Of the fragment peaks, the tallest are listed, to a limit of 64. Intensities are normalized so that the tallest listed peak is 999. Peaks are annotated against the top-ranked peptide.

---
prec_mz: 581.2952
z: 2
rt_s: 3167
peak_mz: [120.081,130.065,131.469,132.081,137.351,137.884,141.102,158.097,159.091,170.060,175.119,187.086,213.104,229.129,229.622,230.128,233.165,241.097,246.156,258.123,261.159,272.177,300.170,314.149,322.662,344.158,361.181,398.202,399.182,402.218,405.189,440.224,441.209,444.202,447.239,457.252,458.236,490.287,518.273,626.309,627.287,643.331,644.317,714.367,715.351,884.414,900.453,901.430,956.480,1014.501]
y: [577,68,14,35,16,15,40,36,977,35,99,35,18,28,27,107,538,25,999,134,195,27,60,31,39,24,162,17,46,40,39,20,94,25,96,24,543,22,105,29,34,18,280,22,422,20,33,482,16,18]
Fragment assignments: y1 +R 175.119 | y2 +A 246.156 | y3 +N(+0.98) 361.181 | y4 +P 458.236 | y4^2+ 229.622 | y5 +W 644.317 | y5^2+ 322.662 | y6 +A 715.351 | y7 +W 901.430 | b2 +FL 261.159 | b3 +W 447.239 | b4 +A 518.273 | y2-NH3 229.129 | y3-NH3 344.158 | y4-H2O 440.224 | y4-NH3 441.209 | y5-NH3 627.287 | y5-NH3^2+ 314.149 | a2 233.165 | internal WA-CO 230.128 | internal WA 258.123 | internal LW-CO 272.177 | internal LW 300.170 | internal WAW 444.202 | imm. F 120.081 | imm. W 159.091
Top hit: FLWAWPN(+0.98)AR (possible, 50%); FIWAWPN(+0.98)AR (possible, 50%)
Leucine and isoleucine cannot be told apart here.
Neutral mass: 1160.576 Da

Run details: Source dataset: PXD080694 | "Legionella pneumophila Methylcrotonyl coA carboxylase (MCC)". The study's record names Legionella pneumophila subsp. pneumophila and Legionella pneumophila subsp. pneumophila str. Philadelphia 1. Experimental condition: strain: Philadelphia 1 (ATCC 33152); extract: StrepXT affinity purification, SDS-PAGE gel band. Protease used: trypsin. Instrument for these spectra: Orbitrap Exploris 240.